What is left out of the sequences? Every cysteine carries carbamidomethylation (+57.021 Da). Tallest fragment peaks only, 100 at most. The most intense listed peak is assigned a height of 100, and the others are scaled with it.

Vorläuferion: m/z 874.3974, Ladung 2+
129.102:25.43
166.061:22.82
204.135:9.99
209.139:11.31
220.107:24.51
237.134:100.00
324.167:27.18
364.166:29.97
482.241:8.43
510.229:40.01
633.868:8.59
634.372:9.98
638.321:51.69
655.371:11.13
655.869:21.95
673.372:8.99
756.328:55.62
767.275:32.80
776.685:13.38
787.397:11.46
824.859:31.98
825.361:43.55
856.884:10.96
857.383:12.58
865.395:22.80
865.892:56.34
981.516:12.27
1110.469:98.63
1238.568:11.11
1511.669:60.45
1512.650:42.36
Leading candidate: VHSGEKPFVCNECGK
Probability: 0.99
Mods: only the fixed ones | Monoisotopic mass: 1746.7818 Da | Error: -0.9 ppm | Organism: Homo sapiens | Precursor neutral mass: 1746.780 Da
Matched peaks:
129.102  y1-H2O
204.135  y2
209.139  a2
237.134  b2
324.167  b3
364.166  y3
510.229  b5
638.321  b6
756.328  y13^2+
767.275  y6
824.859  y14^2+
825.361  y14^2+ iso1
865.395  precursor-H2O^2+
865.892  precursor-NH3^2+
981.516  b9
1110.469  y9
1238.568  y10
1511.669  y13

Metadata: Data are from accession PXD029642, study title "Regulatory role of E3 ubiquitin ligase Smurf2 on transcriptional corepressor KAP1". The origin of the sample is Homo sapiens. Peptides were generated by digestion with trypsin. Mass spectrometer Q Exactive, fragmentation HCD.